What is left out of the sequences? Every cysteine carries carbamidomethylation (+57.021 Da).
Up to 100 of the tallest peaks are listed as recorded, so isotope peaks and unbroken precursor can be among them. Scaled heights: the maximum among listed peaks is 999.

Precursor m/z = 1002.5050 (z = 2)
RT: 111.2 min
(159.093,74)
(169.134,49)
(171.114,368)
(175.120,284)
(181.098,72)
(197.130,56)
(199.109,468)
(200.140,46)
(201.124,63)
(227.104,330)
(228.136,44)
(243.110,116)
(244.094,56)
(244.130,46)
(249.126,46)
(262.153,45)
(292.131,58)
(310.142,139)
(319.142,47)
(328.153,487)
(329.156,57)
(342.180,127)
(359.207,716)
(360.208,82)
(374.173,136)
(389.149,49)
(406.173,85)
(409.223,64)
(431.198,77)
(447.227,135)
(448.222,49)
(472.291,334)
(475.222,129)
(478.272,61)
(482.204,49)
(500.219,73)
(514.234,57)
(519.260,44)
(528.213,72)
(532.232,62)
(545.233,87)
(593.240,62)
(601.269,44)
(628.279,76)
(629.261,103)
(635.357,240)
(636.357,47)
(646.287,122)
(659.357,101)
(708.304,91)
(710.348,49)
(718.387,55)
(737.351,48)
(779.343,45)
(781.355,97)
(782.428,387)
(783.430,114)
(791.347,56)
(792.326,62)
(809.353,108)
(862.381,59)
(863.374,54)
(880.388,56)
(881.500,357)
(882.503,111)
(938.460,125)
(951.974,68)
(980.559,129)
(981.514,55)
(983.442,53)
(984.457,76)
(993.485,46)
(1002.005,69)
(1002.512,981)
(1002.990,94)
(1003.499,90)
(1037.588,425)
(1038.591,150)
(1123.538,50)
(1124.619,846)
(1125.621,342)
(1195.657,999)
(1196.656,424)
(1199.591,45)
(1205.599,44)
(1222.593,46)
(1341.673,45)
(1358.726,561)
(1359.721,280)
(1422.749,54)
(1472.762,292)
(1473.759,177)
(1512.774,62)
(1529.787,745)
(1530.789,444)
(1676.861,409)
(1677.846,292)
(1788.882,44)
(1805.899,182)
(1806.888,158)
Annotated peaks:
171.114 a2+
175.120 y1+
181.098 b2-H2O+
199.109 b2+
227.104 int(PE)
244.130 int(SGV)
262.153 y2+
310.142 b3-H2O+
319.142 int(FGN)
328.153 b3+
329.156 b3+ isotope
342.180 y3-NH3+
359.207 y3+
360.208 y3+ isotope
374.173 int(PEF)
406.173 int(GNYA)
431.198 int(PEFG)
447.227 a4+
472.291 y4+
475.222 b4+
482.204 int(FGNY)
514.234 b5-H2O+
628.279 b6-H2O+
629.261 b6-NH3+
635.357 y5+
636.357 y5+ isotope
646.287 b6+
708.304 int(PEFGNY)
781.355 a7+
782.428 y6+
783.430 y6+ isotope
791.347 b7-H2O+
792.326 b7-NH3+
809.353 b7+
862.381 b8-H2O+
880.388 b8+
881.500 y7+
882.503 y7+ isotope
951.974 y17++
980.559 y8+
1037.588 y9+
1038.591 y9+ isotope
1124.619 y10+
1125.621 y10+ isotope
1195.657 y11+
1196.656 y11+ isotope
1222.593 b12+
1358.726 y12+
1359.721 y12+ isotope
1472.762 y13+
1473.759 y13+ isotope
1512.774 y14-NH3+
1529.787 y14+
1530.789 y14+ isotope
1676.861 y15+
1788.882 y16-NH3+
1805.899 y16+
1806.888 y16+ isotope
Sequence: TPEFGNYASGVVFYLPSR
ID confidence: very high
Mods: none
Formula: C94H134N22O27
Calculated mass: 2002.9789 Da
Precursor mass error: +8.3 ppm
Neutral mass: 2002.995 Da
Termini: one end was not made by the enzyme
Residues the ladder does not order: none

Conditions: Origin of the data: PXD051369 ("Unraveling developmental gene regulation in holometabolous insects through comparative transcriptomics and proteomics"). The sample was obtained from Bombyx mori. enzyme=trypsin. Instrument: Orbitrap Exploris 480, HCD.